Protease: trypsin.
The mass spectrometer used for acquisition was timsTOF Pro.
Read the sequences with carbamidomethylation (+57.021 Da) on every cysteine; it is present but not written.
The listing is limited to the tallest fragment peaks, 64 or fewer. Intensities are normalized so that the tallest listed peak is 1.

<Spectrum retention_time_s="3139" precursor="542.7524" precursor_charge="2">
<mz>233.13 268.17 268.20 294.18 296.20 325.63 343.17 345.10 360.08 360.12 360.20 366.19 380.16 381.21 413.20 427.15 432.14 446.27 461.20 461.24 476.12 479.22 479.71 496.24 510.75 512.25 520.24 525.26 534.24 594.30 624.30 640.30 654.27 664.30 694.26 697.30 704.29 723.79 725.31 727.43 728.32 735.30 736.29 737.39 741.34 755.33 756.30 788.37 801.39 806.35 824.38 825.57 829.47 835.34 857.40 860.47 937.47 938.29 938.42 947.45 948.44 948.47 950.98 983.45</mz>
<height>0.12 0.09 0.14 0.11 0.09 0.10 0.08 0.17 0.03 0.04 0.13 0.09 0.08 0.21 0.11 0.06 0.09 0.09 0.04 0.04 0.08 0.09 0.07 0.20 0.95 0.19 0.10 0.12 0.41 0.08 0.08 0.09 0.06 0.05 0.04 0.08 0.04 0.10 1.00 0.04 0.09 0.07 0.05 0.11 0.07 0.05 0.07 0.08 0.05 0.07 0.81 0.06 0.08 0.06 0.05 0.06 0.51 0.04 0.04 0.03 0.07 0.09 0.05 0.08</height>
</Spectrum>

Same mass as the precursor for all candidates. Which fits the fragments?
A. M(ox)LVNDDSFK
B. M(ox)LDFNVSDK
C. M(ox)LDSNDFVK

Choice A, M(ox)LVNDDSFK.

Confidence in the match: almost certain
Fragment annotation: a2 (233.13), y2 (294.18), b3-64 (296.20), internal NDD (345.10), b3 (360.20), y3 (381.21), y4 (496.24), precursor-64^2 (510.75), precursor-17^2 (534.24), b6 (704.29), y6 (725.31), y7 (824.38), y8 (937.47)